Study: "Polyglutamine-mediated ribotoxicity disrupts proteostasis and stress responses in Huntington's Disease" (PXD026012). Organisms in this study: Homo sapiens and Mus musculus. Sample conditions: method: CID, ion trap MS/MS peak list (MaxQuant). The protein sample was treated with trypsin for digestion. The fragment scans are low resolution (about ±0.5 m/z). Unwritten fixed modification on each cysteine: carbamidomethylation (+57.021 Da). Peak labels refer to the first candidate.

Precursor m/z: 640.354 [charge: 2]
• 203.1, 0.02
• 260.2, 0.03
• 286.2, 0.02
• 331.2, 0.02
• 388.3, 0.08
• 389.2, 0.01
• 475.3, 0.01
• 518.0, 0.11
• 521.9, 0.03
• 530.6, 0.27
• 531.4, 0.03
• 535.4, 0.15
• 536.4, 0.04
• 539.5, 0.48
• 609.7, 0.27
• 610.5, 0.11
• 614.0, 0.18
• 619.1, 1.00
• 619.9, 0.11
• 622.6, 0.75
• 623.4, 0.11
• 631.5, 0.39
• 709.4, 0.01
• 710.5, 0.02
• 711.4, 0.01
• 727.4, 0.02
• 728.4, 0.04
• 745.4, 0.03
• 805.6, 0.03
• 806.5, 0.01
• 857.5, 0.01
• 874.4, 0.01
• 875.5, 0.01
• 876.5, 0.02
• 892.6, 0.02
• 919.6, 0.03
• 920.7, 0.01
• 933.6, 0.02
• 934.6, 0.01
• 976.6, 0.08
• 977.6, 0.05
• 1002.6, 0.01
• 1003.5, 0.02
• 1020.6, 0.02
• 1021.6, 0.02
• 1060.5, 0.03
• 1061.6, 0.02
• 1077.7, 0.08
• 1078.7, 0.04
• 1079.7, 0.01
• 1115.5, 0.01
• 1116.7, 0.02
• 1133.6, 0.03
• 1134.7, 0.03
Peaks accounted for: 260.2 = y(2) +LK, 331.2 = y(3) +A, 388.3 = y(4) +G, 535.4 = y(5) +F, 805.6 = y(7) +K[Carbamyl]V, 919.6 = y(8) +N, 976.6 = y(9) +G, 1077.7 = y(10) +T, 539.5 = y(10)++, 745.4 = b(7), 1020.6 = b(10) +FGA, 1133.6 = b(11) +L, 1060.5 = y(10)-NH3, 530.6 = y(10)-H2O++, 286.2 = b(3)-H2O, 728.4 = b(7)-NH3, 631.5 = p-H2O++, 389.2 = y(4) isotope, 536.4 = y(5) isotope, 806.5 = y(7) isotope, 920.7 = y(8) isotope, 977.6 = y(9) isotope, 1021.6 = b(10) isotope, 1061.6 = y(10)-NH3 isotope, 1078.7 = y(10) isotope, 1134.7 = b(11) isotope
Peptide candidates:
1. TTTGNK[Carbamyl]VFGALK (probable)
Mods: carbamylation on K6
Elemental formula: C56H94N16O18
Intensity explained: 41%
Bonds covered: 9 of 11
Precursor neutral mass: 1278.693 Da
Order taken from the database: K6-V7